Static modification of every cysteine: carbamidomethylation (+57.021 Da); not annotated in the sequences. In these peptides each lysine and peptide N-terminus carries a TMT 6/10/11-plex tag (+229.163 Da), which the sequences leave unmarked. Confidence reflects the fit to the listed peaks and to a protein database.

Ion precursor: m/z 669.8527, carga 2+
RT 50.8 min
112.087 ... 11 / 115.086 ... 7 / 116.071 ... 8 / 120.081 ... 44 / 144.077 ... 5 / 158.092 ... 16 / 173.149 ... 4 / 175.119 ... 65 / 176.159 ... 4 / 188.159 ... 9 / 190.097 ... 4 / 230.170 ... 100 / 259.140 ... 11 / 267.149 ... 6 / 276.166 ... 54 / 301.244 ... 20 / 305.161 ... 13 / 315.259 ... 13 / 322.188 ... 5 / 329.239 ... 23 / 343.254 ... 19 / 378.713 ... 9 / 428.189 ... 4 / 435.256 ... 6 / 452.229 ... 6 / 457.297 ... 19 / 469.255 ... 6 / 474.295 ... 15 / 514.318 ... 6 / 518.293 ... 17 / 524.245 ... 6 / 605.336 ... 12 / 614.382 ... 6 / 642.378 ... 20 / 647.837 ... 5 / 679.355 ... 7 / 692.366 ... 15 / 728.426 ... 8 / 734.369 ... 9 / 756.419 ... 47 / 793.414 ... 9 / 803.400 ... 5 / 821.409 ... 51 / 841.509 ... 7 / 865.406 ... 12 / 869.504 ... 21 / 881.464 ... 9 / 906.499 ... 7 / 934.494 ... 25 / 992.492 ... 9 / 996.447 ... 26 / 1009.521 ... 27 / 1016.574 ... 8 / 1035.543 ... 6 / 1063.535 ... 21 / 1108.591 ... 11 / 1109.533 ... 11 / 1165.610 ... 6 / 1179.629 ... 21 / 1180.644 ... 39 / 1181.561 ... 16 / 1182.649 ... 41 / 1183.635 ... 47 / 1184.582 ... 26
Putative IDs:
* LMMSELETR 0.99
Chemical formula: C53[13C]4H100N13[15N]O18S2
Theoretical neutral mass: 1337.6886 Da
Matched intensity: 46%
Cleavages seen: 8 of 8
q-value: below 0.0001
Protein: Adenylate kinase 4, mitochondrial (Ak4, Q9WUR9)
Protein positions: 72-80
Neutral mass: 1337.691 Da
Stretches of unproven order: none
Interpreted peaks:
- immonium R-NH3, 112.09
- y1-NH3, 158.09
- y1, 175.12
- cleaved tag, 230.17
- y2-NH3, 259.14
- y2, 276.17
- a1, 315.26
- b1, 343.25
- b2, 474.30
- y4, 518.29
- b3, 605.34
- b4, 692.37
- y6, 734.37
- a5, 793.41
- b5-H2O, 803.40
- b5, 821.41
- y7, 865.41
- a6, 906.50
- b6, 934.49
- y8, 996.45
- a7, 1035.54
- b7, 1063.54
Another precursor seems to contribute: VQGQNLFFR, charge 2, m/z 669.38; its peaks: y2 322.19, b2 457.30, y3 469.26, b3 514.32, b4 642.38, b5 756.42, b6 869.50, y7 881.46, y8 1009.52, b7 1016.57

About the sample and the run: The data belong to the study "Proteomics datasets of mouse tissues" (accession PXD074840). Material from Mus musculus was analysed. Sample details: strain: C57BL/6N; sex: male and female mixed in TMT set. Digestion: trypsin. MS instrument: Orbitrap Exploris 240 | fragmentation: HCD.